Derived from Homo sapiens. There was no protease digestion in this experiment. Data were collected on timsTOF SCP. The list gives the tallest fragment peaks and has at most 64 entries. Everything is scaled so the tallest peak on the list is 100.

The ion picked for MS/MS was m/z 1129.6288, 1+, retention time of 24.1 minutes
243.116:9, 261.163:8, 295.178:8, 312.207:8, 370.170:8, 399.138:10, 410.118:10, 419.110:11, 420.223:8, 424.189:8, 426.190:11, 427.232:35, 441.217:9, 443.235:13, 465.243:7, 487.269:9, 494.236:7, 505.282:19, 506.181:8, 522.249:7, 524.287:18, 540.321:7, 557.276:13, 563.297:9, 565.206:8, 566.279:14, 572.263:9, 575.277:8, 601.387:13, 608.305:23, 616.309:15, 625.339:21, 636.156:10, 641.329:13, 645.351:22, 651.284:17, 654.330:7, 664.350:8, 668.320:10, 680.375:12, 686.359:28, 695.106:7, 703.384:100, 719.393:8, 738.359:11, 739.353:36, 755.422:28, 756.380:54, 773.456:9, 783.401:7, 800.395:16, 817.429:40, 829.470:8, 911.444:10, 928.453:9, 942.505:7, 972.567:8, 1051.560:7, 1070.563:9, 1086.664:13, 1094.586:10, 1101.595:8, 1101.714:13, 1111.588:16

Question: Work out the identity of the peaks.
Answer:
y2 +NK 261.163
y4 +MI 505.282
y6 +PT 703.384
y7 +N 817.429
b4 427.232
b5 +P 524.287
b6 +T 625.339
b7 +M 756.380
y4-H2O 487.269
y6-NH3 686.359
y7-NH3 800.395
y8-NH3 928.453
b6-NH3 608.305
b7-H2O 738.359
b7-NH3 739.353
precursor-H2O 1111.588
int(QNPT) 441.217
int(PTMI) 443.235
int(PTMIN) 557.276

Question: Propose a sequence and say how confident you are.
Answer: AIQNPTMINK, 0.90

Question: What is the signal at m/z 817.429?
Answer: m/z 817.429 is identified as y7, representing the last 7 residues (NPTMINK), charge 1+.

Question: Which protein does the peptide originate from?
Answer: Transcription factor Sp2 (SP2, Q02086), residues 113 to 122.